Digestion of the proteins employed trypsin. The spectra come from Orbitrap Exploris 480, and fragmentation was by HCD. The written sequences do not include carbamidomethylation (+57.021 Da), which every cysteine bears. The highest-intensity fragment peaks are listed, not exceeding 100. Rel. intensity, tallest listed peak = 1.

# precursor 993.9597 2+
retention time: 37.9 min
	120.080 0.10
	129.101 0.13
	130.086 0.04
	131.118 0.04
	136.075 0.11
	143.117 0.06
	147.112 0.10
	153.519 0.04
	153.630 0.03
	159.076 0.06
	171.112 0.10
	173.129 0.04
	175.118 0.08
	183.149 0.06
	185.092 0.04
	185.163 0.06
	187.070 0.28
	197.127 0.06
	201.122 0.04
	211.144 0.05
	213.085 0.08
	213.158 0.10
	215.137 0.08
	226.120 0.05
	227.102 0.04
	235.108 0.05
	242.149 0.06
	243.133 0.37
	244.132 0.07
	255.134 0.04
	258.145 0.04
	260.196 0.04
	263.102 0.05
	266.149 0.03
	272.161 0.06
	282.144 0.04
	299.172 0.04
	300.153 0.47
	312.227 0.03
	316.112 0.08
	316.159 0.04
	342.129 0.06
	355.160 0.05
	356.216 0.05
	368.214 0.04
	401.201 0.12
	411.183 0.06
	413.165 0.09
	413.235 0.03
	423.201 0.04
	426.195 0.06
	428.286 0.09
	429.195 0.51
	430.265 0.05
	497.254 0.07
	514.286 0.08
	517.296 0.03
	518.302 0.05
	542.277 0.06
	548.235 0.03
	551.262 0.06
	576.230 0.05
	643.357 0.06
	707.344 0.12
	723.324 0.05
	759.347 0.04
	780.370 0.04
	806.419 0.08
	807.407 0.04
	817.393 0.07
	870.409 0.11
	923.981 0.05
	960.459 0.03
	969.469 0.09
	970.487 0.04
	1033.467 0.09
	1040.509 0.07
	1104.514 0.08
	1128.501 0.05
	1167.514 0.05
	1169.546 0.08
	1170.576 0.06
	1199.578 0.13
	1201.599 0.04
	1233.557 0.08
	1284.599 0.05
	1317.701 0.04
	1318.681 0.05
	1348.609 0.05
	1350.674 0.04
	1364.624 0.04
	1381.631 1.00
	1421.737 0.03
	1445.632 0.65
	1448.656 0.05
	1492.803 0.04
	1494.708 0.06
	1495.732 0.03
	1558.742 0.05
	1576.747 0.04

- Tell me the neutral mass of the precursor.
  M = (m/z − 1.00728) × 2 = 1985.905 Da.

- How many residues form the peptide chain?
  17 residues.

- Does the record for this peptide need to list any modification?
  Yes, namely oxidation on M16.

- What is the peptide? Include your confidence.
  * GELEIPDEAYYGVQTM(ox)R, 99%

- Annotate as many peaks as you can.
  136.075 immonium Y, 159.076 a2, 175.118 y1, 187.070 b2, 272.161 a3, 282.144 b3-H2O, 300.153 b3, 316.112 int. DEA, 342.129 int. PDE, 356.216 int. LEI, 401.201 a4, 411.183 b4-H2O, 413.165 int. PDEA, 423.201 y3, 429.195 b4, 514.286 a5, 542.277 b5, 551.262 y4, 576.230 int. PDEAY, 707.344 y6, 723.324 y12(2+), 870.409 y7, 969.469 y8-CH4SO, 1033.467 y8, 1040.509 y9-CH4SO, 1104.514 y9, 1169.546 y10-CH4SO, 1233.557 y10, 1348.609 y11, 1381.631 y12-CH4SO, 1445.632 y12, 1494.708 y13-CH4SO, 1558.742 y13

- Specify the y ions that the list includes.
  y1, y3, y4, y6, y7, y8, y9, y10, y11, y12 and y13.

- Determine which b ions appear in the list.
  b2, b3, b4 and b5.